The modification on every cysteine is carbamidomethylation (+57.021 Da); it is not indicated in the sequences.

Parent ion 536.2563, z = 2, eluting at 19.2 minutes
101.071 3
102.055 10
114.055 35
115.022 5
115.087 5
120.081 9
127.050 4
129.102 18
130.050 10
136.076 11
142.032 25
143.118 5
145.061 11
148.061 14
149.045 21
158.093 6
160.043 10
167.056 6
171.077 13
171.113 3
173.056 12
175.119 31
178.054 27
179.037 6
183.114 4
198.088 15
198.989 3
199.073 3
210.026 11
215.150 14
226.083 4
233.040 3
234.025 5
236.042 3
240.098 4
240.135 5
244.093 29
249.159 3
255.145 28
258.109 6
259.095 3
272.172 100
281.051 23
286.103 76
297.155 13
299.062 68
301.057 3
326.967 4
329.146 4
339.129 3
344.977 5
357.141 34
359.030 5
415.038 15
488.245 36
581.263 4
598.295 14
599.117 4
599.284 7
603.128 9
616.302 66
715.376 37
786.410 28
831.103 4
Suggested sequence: (ac)-AGDAVQSEPR (prob. 99%)
Mass error: -1.1 ppm
Bond coverage: 8 of 9
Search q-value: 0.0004
Taxon: Mus musculus
Precursor neutral mass: 1070.498 Da
Fragment ions: 272.172 is y2; 286.103 is b3; 616.302 is y5; 715.376 is y6; 488.245 is y4; 114.055 is b1; 357.141 is b4; 175.119 is y1; 244.093 is int GDA; 255.145 is y2-NH3; 786.410 is y7; 598.295 is y5-H2O; 171.077 is b2; 173.056 is int GD; 145.061 is int GD-CO; 102.055 is imm E; 599.284 is y5-NH3; 258.109 is a3; 158.093 is y1-NH3; 143.118 is int AV-CO; 329.146 is a4; 101.071 is imm Q; 171.113 is int AV; 339.129 is b4-H2O

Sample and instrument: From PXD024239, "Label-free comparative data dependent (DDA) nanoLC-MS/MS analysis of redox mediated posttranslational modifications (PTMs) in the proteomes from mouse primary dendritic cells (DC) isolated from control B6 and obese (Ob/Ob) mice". Sample: Mus musculus. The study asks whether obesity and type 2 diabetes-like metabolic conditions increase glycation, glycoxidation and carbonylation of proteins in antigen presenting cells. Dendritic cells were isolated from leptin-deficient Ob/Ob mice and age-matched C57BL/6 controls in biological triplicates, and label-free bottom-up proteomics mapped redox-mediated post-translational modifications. Digestion: trypsin. Note that the instrument was Q Exactive HF.